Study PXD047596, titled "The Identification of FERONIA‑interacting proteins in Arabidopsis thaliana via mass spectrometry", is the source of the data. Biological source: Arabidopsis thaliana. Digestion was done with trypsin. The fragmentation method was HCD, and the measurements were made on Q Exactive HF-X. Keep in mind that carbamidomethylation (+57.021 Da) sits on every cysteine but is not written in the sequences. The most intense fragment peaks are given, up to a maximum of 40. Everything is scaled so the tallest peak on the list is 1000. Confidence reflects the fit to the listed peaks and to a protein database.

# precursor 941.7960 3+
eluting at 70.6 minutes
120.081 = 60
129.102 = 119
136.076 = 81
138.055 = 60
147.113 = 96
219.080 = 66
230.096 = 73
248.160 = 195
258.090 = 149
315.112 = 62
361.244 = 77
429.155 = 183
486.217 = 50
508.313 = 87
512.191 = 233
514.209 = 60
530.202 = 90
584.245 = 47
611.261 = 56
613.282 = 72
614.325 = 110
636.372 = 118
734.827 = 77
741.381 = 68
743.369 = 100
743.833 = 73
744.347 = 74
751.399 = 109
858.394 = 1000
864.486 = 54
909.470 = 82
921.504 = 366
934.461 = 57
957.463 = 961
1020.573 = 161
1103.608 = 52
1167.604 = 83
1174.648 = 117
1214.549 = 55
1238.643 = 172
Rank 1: RQETVEDVPCGNTVAM[Oxidation]VGLDQFITK
Confidence: 0.99
Not ruled out: -
PTMs: oxidation on M16 | Formula: C119H195N33O42S2 | Monoisotopic mass: 2822.3579 Da | Share of listed intensity explained: 84% | Bonds covered: 17 of 24 | Residues the ladder does not order: R1-V5, P9-C10, G11-T13
Identified fragments: b7 858.394; b8 957.463; y8 921.504; y2 248.160; internal PCGN 429.155; y11 1238.643; y9 1020.573; internal PC 258.090; y1-H2O 129.102; y5 636.372; y11-CH4SO 1174.648; b5 614.325; y6 751.399; b6 743.369; y1 147.113; internal PCGNT 530.202; y4 508.313; y10 1167.604; y3 361.244; b13-H2O^2 734.827; internal PC-CO 230.096; b13^2 743.833; internal AM[Oxidation] 219.080; internal PCG 315.112; immonium F 120.081; b10 1214.549; y7 864.486; y10-CH4SO 1103.608